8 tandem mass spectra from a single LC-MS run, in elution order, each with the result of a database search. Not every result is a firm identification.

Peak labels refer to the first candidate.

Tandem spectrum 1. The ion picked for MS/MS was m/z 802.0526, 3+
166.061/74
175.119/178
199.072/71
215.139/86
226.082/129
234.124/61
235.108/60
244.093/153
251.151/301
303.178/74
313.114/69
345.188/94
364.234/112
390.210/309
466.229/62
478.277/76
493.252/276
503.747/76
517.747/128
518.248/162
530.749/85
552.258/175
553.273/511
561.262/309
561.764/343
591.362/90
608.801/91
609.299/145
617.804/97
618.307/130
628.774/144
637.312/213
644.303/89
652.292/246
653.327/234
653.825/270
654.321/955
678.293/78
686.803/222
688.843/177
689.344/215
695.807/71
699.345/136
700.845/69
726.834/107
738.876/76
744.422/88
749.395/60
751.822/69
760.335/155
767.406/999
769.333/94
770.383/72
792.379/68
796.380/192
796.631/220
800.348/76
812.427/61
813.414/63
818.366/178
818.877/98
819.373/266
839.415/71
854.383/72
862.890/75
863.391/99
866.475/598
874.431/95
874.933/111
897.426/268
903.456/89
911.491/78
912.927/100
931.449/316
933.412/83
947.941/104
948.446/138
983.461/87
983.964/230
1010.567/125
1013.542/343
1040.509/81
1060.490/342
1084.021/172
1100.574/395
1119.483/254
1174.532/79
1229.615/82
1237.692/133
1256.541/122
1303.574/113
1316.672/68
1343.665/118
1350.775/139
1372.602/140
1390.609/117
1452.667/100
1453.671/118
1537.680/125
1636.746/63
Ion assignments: 175.12 (y1), 303.18 (y2), 390.21 (y3), 553.27 (y4), 654.32 (y5), 767.41 (y6), 866.48 (y7), 1013.54 (y8), 1100.57 (y9), 1229.62 (y10), 1343.67 (y11), 345.19 (b3), 644.30 (b6), 818.37 (b8), 931.45 (b9), 466.23 (b9(2+)), 1060.49 (b10), 530.75 (b10(2+)), 1174.53 (b11), 1303.57 (b12), 652.29 (b12(2+)), 1390.61 (b13), 695.81 (b13(2+)), 1537.68 (b14), 1636.75 (b15), 818.88 (b15(2+)), 749.40 (y6-18), 800.35 (b8-18), 1372.60 (b13-18), 686.80 (b13-18(2+)), 760.34 (b14-18(2+)), 903.46 (a9), 215.14 (int LT), 226.08 (int EN-18), 235.11 (int SF), 244.09 (int EN), 819.37 (b15(2+)+i)
Candidate sequences:
* STRPSDSSIENESFVLTYSQR picked at isotope +1 (confident)

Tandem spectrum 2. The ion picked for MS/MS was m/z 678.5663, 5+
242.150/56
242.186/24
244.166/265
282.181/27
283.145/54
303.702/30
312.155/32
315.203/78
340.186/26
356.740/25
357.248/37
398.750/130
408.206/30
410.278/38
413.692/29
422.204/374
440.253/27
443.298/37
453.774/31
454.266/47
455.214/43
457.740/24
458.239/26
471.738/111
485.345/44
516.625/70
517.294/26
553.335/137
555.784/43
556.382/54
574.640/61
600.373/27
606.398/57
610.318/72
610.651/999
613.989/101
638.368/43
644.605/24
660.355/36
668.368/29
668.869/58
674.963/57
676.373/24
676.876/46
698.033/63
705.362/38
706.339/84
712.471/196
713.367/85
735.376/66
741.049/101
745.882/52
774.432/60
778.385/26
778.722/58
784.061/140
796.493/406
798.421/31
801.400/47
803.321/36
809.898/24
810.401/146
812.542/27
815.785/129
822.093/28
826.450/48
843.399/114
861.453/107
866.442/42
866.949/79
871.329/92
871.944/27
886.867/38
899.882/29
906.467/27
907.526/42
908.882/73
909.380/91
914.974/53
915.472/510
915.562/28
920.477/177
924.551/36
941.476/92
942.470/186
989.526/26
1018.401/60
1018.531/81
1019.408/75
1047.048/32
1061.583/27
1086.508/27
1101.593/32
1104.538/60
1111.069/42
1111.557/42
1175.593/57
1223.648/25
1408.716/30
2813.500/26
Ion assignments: 244.17 (y2), 357.25 (y3), 485.35 (y4), 600.37 (y5), 796.49 (y7), 398.75 (y7(2+)), 924.55 (y8), 798.42 (y14(2+)), 920.48 (y16(2+)), 613.99 (y16(3+)), 1018.53 (y18(2+)), 815.79 (y22(3+)), 706.34 (b6), 843.40 (b7), 422.20 (b7(2+)), 942.47 (b8), 471.74 (b8(2+)), 555.78 (b10(2+)), 1223.65 (b11), 676.37 (b12(2+)), 774.43 (b14(2+)), 516.63 (b14(3+)), 989.53 (b18(2+)), 698.03 (b19(3+)), 1111.07 (b20(2+)), 741.05 (b20(3+)), 1175.59 (b21(2+)), 784.06 (b21(3+)), 907.53 (y8-17), 453.77 (y8-18(2+)), 454.27 (y8-17(2+)), 413.69 (b7-17(2+)), 282.18 (int PAL), 312.16 (int PVD), 410.28 (int PALK), 440.25 (int PVDK), 553.34 (int PVDKL), 606.40 (int PALKPV), 676.88 (b12(2+)+i)
Candidate sequences:
* KGYEEVHVPALKPVPFDANEELQPVDKLPK picked at isotope +2 (confident)

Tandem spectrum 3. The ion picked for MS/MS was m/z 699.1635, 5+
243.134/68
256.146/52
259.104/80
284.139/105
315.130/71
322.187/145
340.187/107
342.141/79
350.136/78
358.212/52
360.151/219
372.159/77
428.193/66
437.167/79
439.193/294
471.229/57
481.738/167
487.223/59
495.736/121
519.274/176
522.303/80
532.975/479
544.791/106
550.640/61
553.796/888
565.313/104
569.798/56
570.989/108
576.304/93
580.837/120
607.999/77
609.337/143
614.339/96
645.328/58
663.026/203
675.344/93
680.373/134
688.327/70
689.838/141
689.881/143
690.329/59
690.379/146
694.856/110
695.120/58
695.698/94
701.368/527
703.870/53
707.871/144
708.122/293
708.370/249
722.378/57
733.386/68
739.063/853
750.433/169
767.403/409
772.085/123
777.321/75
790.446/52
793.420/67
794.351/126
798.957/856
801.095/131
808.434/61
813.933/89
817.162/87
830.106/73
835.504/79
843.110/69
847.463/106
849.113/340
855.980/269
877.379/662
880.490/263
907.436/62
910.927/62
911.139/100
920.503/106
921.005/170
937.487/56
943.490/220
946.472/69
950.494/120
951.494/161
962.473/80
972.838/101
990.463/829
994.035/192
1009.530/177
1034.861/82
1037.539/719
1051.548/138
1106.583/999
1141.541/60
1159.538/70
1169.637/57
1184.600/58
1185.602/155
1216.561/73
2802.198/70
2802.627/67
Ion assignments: 580.84 (y11(2+)), 750.43 (y14(2+)), 798.96 (y15(2+)), 532.98 (y15(3+)), 855.98 (y16(2+)), 570.99 (y16(3+)), 920.50 (y17(2+)), 994.04 (y18(2+)), 663.03 (y18(3+)), 1051.55 (y19(2+)), 701.37 (y19(3+)), 739.06 (y20(3+)), 772.09 (y21(3+)), 801.10 (y22(3+)), 830.11 (y23(3+)), 849.11 (y24(3+)), 911.14 (y25(3+)), 943.49 (y26(3+)), 576.30 (b5), 946.47 (b8), 790.45 (y15-17(2+)), 847.46 (y16-17(2+)), 645.33 (b6-18), 1159.54 (b11-18), 350.14 (int YGE), 428.19 (int SPWG), 437.17 (int YGES), 921.01 (y17(2+)+i)
Candidate sequences:
* LLYGESPWGSSVIDFENPPNKPRPSGHVIAAR picked at isotope +1 (fairly confident)

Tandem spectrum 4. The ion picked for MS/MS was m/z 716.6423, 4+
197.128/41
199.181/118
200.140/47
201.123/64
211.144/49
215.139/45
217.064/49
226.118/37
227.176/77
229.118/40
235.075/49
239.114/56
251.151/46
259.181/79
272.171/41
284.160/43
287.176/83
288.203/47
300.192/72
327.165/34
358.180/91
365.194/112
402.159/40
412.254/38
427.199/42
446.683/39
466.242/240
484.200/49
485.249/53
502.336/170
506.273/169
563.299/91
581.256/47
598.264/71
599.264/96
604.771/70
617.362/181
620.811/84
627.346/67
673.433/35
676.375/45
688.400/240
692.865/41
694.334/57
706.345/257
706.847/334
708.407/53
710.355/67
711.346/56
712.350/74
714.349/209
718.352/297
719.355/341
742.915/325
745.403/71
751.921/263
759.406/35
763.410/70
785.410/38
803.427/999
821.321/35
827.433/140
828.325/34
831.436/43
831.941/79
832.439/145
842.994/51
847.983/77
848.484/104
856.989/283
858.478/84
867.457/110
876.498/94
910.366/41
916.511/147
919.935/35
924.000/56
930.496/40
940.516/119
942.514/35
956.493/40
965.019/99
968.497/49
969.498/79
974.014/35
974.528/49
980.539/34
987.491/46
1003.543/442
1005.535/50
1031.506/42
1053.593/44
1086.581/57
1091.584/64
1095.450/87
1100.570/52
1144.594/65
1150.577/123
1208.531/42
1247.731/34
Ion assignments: 288.20 (y2), 502.34 (y4), 617.36 (y5), 688.40 (y6), 803.43 (y7), 916.51 (y8), 1003.54 (y9), 1150.58 (y10), 365.19 (b3), 466.24 (b4), 563.30 (b5), 676.38 (b6), 763.41 (b7), 876.50 (b8), 1091.58 (b10), 708.41 (b13(2+)), 751.92 (b14(2+)), 856.99 (b16(2+)), 974.01 (b18(2+)), 785.41 (y7-18), 1086.58 (y10-64), 745.40 (b7-18), 858.48 (b8-18), 742.92 (b14-18(2+)), 847.98 (b16-18(2+)), 848.48 (b16-17(2+)), 965.02 (b18-18(2+)), 200.14 (a2), 197.13 (int PV), 199.18 (int LI-28), 201.12 (int LS), 211.14 (int PL), 215.14 (int IT), 217.06 (int M[Oxidation]S-18), 227.18 (int LI), 229.12 (int ID), 235.08 (int M[Oxidation]S), 239.11 (int HT), 251.15 (int LH), 284.16 (int PVS), 358.18 (int PIM[Oxidation]), 412.25 (int KPVS)
Candidate sequences:
* NLHTPLSITNKPVSPIM[Oxidation]SIDADTLIR picked at isotope +1 (confident)

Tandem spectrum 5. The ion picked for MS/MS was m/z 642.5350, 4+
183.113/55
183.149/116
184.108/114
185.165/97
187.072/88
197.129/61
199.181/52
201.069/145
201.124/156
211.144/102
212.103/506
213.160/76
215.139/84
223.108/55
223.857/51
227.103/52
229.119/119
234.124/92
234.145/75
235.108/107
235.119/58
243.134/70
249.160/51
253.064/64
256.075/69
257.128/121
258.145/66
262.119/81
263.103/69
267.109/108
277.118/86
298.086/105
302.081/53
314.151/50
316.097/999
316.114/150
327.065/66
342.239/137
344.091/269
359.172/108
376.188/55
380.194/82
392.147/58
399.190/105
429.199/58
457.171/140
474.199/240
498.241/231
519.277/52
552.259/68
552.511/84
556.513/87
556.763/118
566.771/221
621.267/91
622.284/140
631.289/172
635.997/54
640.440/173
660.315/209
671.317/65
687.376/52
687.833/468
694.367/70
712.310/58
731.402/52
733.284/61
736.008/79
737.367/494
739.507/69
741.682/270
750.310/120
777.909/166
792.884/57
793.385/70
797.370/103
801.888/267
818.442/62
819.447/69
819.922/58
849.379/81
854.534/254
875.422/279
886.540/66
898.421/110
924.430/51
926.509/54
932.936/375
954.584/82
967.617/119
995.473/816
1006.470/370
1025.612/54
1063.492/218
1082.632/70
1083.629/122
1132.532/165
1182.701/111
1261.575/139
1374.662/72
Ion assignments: 660.32 (y5), 797.37 (y6), 399.19 (y6(2+)), 898.42 (y7), 995.47 (y8), 498.24 (y8(2+)), 1132.53 (y9), 566.77 (y9(2+)), 1261.58 (y10), 631.29 (y10(2+)), 1374.66 (y11), 687.83 (y11(2+)), 737.37 (y12(2+)), 801.89 (y13(2+)), 875.42 (y14(2+)), 932.94 (y15(2+)), 1006.47 (y16(2+)), 671.32 (y16(3+)), 1063.49 (y17(2+)), 741.68 (y18(3+)), 556.51 (y18(4+)), 344.09 (b2), 792.88 (y13-18(2+)), 924.43 (y15-17(2+)), 316.10 (a2), 184.11 (int PN-28), 185.17 (int VI-28), 201.12 (int EV-28), 212.10 (int PN), 213.16 (int VI), 215.14 (int IE-28), 229.12 (int EV), 234.12 (int NF-28), 235.11 (int FD-28), 235.12 (int HP), 243.13 (int IE), 262.12 (int NF), 263.10 (int FD), 267.11 (int EH), 277.12 (int FE), 359.17 (int PNF), 376.19 (int FEV), 380.19 (int IEH), 392.15 (int DFE), 474.20 (int PNFD), 621.27 (int PNFDF), 750.31 (int PNFDFE), 556.76 (y18(4+)+i), 793.39 (y13-18(2+)+i)
Candidate sequences:
* DC[Nethylmaleimide]PNFDFEVIEHPTHGSC[Nethylmaleimide]IR picked at isotope +1 (confident)

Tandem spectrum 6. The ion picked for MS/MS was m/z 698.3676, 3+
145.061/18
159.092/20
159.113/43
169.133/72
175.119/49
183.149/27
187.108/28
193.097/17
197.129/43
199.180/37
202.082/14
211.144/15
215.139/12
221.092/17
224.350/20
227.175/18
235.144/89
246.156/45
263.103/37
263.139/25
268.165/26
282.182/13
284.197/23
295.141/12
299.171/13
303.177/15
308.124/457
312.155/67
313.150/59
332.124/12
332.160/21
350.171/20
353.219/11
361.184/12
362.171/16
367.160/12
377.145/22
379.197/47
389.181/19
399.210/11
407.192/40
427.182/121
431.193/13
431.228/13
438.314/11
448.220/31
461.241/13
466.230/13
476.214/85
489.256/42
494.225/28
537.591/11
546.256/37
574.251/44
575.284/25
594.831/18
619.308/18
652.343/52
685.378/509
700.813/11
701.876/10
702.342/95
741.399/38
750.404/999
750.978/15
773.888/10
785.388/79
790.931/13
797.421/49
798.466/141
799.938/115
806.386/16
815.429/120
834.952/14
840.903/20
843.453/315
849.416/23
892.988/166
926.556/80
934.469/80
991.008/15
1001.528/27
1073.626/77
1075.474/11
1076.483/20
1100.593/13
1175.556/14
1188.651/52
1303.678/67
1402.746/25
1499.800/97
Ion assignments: 175.12 (y1), 303.18 (y2), 489.26 (y3), 685.38 (y5), 798.47 (y6), 926.56 (y7), 1073.63 (y8), 1188.65 (y9), 594.83 (y9(2+)), 1303.68 (y10), 652.34 (y10(2+)), 1402.75 (y11), 701.88 (y11(2+)), 1499.80 (y12), 750.40 (y12(2+)), 799.94 (y13(2+)), 843.45 (y14(2+)), 892.99 (y15(2+)), 145.06 (b2), 308.12 (b3), 407.19 (b4), 494.23 (b5), 741.40 (y12-18(2+)), 790.93 (y13-18(2+)), 389.18 (b4-18), 476.21 (b5-18), 575.28 (b6-18), 379.20 (a4), 466.23 (a5), 159.11 (int VS-28), 169.13 (int VP-28), 183.15 (int IP-28), 187.11 (int VS), 193.10 (int GY-28), 197.13 (int VP), 211.14 (int IP), 221.09 (int GY), 235.14 (int YV-28), 263.10 (int DF), 263.14 (int YV), 312.16 (int PVD), 332.16 (int YVS-18), 350.17 (int YVS), 427.18 (int PVDD), 574.25 (int PVDDF), 702.34 (int PVDDFK), 159.09 (W immonium)
Candidate sequences:
* SGYVSVPVDDFKIPVWQR picked at isotope +1 (confident)

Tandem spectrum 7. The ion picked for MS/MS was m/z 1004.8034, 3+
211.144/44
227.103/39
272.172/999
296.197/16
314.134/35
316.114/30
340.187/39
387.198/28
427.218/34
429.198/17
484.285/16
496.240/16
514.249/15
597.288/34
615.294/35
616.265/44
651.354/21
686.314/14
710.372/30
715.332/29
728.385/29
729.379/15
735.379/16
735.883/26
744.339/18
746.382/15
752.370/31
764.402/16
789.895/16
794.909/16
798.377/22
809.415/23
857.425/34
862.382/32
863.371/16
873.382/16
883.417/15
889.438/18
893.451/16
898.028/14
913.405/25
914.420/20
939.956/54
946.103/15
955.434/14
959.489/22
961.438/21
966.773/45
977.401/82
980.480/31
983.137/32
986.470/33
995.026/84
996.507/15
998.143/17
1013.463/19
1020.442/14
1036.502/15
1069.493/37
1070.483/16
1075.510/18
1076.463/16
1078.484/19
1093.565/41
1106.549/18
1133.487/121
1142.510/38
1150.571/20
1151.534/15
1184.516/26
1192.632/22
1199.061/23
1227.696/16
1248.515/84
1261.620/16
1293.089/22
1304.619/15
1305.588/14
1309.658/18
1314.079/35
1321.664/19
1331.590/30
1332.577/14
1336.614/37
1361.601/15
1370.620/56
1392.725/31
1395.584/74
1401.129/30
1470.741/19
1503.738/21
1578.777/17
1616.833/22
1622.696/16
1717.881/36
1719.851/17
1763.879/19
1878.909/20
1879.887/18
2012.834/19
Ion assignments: 272.17 (y2), 387.20 (y3), 616.27 (y5), 715.33 (y6), 862.38 (y7), 977.40 (y8), 1076.46 (y9), 1133.49 (y10), 1248.52 (y11), 1395.58 (y12), 1622.70 (y14), 1013.46 (y17(2+)), 1142.51 (y19(2+)), 1199.06 (y20(2+)), 1293.09 (y22(2+)), 1336.61 (y23(2+)), 1401.13 (y24(2+)), 966.77 (y25(3+)), 211.14 (b2), 340.19 (b3), 427.22 (b4), 514.25 (b5), 615.29 (b6), 728.39 (b7), 857.43 (b8), 986.47 (b9), 1261.62 (b11), 1503.74 (b13), 752.37 (b13(2+)), 1616.83 (b14), 1763.88 (b15), 1878.91 (b16), 939.96 (b16(2+)), 1075.51 (b19(2+)), 1370.62 (b24(2+)), 798.38 (y7-64), 913.41 (y8-64), 1184.52 (y11-64), 1331.59 (y12-64), 1069.49 (y18-17(2+)), 1304.62 (y23-64(2+)), 496.24 (b5-18), 597.29 (b6-18), 710.37 (b7-18), 1361.60 (b24-18(2+)), 983.14 (parent-64(3+)), 227.10 (int PE), 314.13 (int PES), 484.29 (int KQNL)
Candidate sequences:
* LPESSTIEEFKQNLFDGVDM[Oxidation]VNDDPR picked at isotope +1 (confident)

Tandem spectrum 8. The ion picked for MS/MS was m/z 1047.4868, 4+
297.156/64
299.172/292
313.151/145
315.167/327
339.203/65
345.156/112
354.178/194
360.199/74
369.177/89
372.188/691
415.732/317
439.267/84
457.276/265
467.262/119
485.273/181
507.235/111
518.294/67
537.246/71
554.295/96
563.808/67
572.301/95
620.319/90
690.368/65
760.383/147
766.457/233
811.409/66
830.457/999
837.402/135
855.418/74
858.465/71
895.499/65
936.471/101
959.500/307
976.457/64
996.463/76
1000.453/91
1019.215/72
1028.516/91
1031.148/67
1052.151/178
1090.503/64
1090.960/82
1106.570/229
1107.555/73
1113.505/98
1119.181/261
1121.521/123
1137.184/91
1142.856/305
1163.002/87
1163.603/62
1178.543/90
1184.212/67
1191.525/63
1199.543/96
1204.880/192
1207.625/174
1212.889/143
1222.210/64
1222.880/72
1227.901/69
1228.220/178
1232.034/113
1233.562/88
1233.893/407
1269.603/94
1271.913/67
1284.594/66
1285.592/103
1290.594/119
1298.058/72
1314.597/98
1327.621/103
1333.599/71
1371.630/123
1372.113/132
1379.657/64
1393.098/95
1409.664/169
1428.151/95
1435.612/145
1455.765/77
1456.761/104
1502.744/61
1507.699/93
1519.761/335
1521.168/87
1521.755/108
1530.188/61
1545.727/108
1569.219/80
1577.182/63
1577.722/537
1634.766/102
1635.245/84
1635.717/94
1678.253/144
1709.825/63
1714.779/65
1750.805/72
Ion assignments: 360.20 (y3), 507.24 (y4), 620.32 (y5), 830.46 (y7), 415.73 (y7(2+)), 959.50 (y8), 1106.57 (y9), 1207.63 (y10), 1519.76 (y13), 760.38 (y13(2+)), 1000.45 (y16(2+)), 1314.60 (y21(2+)), 1371.63 (y22(2+)), 1577.72 (y26(2+)), 1052.15 (y26(3+)), 1678.25 (y28(2+)), 1119.18 (y28(3+)), 1142.86 (y29(3+)), 1204.88 (y30(3+)), 1233.89 (y31(3+)), 1290.59 (y33(3+)), 315.17 (b3), 372.19 (b4), 485.27 (b5), 572.30 (b6), 766.46 (y7-64), 895.50 (y8-64), 1455.77 (y13-64), 1502.74 (y13-17), 1545.73 (y26-64(2+)), 1569.22 (y26-17(2+)), 297.16 (b3-18), 354.18 (b4-18), 467.26 (b5-18), 554.30 (b6-18), 811.41 (b8-18), 457.28 (a5), 299.17 (int QGI), 313.15 (int PTN), 345.16 (int SWA), 1456.76 (y13-64+i)
Candidate sequences:
* SVQGISWASNPSDLNYSHQLHC[Nethylmaleimide]DPTNTFEPLIM[Oxidation]NAR picked at isotope +3 (tentative)
* SVQGISWASN[Deamidated]PSDLNYSHQLHC[Nethylmaleimide]DPTNTFEPLIM[Oxidation]NAR picked at isotope +2 (doubtful)

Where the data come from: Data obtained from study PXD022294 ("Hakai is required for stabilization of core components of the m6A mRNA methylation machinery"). The origin of the sample is Drosophila melanogaster. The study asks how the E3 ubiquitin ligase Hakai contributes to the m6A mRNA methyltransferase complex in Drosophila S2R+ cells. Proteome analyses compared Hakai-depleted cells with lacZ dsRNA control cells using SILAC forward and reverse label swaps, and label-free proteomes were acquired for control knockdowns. Conditions of this sample: strain: S2R+; material: cells; genotype: control knockdown (lacZ dsRNA). Enzyme: trypsin. Acquisition: HCD on Q Exactive Plus.